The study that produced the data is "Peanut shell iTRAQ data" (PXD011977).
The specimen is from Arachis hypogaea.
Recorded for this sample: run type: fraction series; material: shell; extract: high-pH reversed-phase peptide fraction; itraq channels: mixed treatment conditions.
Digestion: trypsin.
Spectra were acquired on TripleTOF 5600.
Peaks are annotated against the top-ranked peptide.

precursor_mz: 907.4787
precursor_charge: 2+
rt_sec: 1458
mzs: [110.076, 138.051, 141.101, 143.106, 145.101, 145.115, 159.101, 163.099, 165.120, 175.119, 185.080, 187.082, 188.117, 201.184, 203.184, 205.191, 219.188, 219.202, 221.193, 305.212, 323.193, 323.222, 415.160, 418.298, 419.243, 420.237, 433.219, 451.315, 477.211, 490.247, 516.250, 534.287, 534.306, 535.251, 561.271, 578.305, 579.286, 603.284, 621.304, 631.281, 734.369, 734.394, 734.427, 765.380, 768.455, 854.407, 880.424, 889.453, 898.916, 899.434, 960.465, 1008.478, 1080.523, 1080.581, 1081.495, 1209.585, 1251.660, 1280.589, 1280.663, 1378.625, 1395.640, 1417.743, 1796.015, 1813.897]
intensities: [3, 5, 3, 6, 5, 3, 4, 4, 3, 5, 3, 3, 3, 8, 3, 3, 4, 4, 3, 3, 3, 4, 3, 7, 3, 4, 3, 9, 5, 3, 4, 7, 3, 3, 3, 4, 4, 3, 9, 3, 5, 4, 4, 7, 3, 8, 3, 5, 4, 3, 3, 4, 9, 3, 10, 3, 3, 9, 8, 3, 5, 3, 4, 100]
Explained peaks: y(1) = 175.119, y(4) = 578.305, y(6) = 854.407, y(8) = 1080.523, y(11) = 1395.640, b(2) = 534.287, b(3) = 621.304, b(4) = 734.394, y(3)-NH3 = 433.219, y(4)-NH3 = 561.271, y(11)-NH3 = 1378.625, precursor = 1813.897, intact tag = 305.212
Candidate sequences: {"(itraq8)-NDSIPEFEQFQR": "99%"}
Modified residues: an iTRAQ 8-plex tag on the N-terminus
Theoretical neutral mass: 1812.8949 Da
Measured neutral mass: 1812.943 Da